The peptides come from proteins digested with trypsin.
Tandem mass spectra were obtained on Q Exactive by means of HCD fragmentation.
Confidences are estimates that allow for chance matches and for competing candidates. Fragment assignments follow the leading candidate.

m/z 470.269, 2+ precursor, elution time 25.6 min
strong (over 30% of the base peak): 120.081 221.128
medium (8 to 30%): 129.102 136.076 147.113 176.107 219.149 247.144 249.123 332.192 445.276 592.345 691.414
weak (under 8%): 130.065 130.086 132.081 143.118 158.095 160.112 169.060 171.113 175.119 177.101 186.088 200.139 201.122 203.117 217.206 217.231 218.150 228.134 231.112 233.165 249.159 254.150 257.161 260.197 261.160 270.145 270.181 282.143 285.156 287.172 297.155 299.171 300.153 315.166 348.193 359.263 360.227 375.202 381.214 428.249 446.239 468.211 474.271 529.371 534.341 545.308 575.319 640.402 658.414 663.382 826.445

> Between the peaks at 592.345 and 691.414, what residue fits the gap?
The peaks are 99.069 apart, matching valine (V) with residue mass 99.068.

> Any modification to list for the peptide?
The answer is no.

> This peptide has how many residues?
8 residues.

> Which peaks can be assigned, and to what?
147.113 y1
218.150 y2
332.192 y3
445.276 y4
592.345 y5
691.414 y6
249.123 b2
348.193 b3
129.102 y1-H2O
130.086 y1-NH3
200.139 y2-H2O
201.122 y2-NH3
315.166 y3-NH3
428.249 y4-NH3
575.319 y5-NH3
231.112 b2-H2O
221.128 a2
186.088 int. NA
219.149 int. FV-CO
228.134 int. LN
233.165 int. FL-CO
247.144 int. FV
261.160 int. FL
299.171 int. LNA
360.227 int. VFL
375.202 int. FLN
446.239 int. FLNA
474.271 int. VFLN
120.081 imm(F)

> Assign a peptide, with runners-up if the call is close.
TFVFLNAK
Est. probability: 0.99

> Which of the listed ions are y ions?
y1, y2, y3, y4, y5 and y6.